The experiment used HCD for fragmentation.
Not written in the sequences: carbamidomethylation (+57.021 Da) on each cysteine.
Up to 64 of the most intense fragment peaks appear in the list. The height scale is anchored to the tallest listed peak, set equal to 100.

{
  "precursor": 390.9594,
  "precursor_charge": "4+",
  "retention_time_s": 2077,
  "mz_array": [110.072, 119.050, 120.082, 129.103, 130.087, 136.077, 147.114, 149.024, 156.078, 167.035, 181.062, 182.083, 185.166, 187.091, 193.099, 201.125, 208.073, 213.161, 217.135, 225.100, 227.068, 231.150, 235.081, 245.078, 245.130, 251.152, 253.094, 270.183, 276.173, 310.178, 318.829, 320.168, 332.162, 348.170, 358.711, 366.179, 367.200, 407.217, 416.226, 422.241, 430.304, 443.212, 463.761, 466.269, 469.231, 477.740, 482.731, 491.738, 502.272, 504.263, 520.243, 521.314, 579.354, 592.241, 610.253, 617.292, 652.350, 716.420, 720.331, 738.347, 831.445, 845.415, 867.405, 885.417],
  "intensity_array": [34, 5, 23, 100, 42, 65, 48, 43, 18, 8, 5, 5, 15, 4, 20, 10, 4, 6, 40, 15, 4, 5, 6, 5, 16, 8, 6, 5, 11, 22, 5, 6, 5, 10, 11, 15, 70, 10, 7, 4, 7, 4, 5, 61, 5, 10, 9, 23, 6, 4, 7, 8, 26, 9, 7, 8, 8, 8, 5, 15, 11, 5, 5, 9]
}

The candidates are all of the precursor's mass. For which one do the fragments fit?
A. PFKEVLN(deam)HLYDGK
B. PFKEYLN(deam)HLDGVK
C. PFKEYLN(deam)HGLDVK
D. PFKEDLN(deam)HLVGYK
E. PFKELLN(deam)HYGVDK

Answer: D

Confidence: 99%
Peaks accounted for:
ion	m/z
immonium H	110.07
immonium F	120.08
y1-H2O	129.10
y1-NH3	130.09
immonium Y	136.08
y1	147.11
internal-LV-CO	185.17
internal-LV	213.16
a2	217.14
internal-N(deam)H-CO	225.10
internal-ED-H2O	227.07
internal-ED	245.08
b2	245.13
internal-HL	251.15
internal-N(deam)H	253.09
internal-LVG	270.18
internal-FK	276.17
y2	310.18
y6++	358.71
internal-LN(deam)H	366.18
y3	367.20
y7++	416.23
y4	466.27
b8-H2O++	482.73
b8++	491.74
b4	502.27
internal-FKED	520.24
y5	579.35
b5	617.29
y6	716.42
y7	831.45
b7	845.42